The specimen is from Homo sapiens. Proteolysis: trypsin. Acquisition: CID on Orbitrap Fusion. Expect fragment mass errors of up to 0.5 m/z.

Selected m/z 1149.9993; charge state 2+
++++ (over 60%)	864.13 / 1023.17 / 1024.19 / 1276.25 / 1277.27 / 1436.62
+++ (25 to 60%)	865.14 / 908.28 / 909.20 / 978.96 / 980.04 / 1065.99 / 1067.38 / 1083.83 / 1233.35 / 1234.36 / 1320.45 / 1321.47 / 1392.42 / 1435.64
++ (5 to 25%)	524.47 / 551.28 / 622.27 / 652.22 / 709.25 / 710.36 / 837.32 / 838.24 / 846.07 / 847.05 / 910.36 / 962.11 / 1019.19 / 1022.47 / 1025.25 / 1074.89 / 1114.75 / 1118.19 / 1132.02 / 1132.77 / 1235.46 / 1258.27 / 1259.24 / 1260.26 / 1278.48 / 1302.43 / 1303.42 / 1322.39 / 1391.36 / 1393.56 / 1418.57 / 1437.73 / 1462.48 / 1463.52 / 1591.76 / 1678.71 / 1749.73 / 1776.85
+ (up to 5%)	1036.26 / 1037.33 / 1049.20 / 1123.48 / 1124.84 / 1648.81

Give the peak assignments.
y5 652.22 | y7 864.13 | y8 978.96 | y9 1065.99 | y11 1276.25 | y12 1391.36 | y13 1462.48 | b3 551.28 | b4 622.27 | b5 709.25 | b6 837.32 | b7 908.28 | b8 1023.17 | b10 1233.35 | b11 1320.45 | b12 1435.64 | y7-H2O 846.07 | y7-NH3 847.05 | y8-NH3 962.11 | y9-NH3 1049.20 | y11-H2O 1258.27 | y11-NH3 1259.24 | b11-H2O 1302.43 | b11-NH3 1303.42 | b12-NH3 1418.57 | b6 iso1 838.24 | y7 iso1 865.14 | b7 iso1 909.20 | y8 iso1 980.04 | y11-NH3 iso1 1260.26

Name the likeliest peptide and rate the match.
(tmt)-SFSASQADPLSDPDQM(ox)NED
How sure: 85%
Could also be: (tmt)-SFSASQADPLSDP(ox)DQMNED (prob. 10%)
The site of the modification is ambiguous.

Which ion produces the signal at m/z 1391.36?
m/z 1391.36: y12, the last 12 residues (DPLSDPDQMNED), charge 1+.

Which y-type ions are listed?
y5, y7, y8, y9, y11, y12 and y13.

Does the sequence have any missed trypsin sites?
Missed sites: 0.

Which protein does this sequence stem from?
Pro-glucagon (GCG, P01275), residues 32 to 50.